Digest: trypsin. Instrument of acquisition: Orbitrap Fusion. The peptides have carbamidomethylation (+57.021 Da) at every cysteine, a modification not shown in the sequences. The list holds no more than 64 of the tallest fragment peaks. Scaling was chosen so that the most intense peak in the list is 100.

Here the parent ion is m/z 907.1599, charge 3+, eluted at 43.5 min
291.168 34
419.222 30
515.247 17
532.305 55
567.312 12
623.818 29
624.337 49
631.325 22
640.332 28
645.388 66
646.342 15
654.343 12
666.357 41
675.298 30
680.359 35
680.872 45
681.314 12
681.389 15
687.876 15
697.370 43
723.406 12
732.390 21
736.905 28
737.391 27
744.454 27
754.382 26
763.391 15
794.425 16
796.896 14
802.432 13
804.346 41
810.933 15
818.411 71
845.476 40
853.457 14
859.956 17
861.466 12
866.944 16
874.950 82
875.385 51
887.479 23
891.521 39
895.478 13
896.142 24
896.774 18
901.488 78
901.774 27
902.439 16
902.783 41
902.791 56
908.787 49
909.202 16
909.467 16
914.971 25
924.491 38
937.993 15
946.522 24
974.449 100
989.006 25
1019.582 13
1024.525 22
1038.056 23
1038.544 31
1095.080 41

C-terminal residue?
It is lysine (K).

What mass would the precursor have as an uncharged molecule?
With 1.00728 as the proton mass, (m/z − 1.00728) × 3 = 2718.458 Da.

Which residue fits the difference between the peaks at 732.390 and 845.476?
Observed 113.086, residue mass 113.084, matched to leucine or isoleucine (L/I).

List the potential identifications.
IKEDFVLTANDLINNQFVLLQSGK
Estimated confidence: 0.99
Alternatives: none

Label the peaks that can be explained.
291.168  y(3)
419.222  y(4)
532.305  y(5)
567.312  y(10)++
623.818  b(11)++
624.337  y(11)++
645.388  y(6)
680.359  b(12)++
680.872  y(12)++
732.390  b(6)
736.905  b(13)++
744.454  y(7)
845.476  b(7)
887.479  y(16)++
891.521  y(8)
901.488  precursor-NH3+++
914.971  b(16)++
937.993  y(17)++
946.522  b(8)
1019.582  y(9)
1038.056  b(18)++

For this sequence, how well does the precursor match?
Since the calculated m/z is 907.1604, the error works out to -0.5 ppm.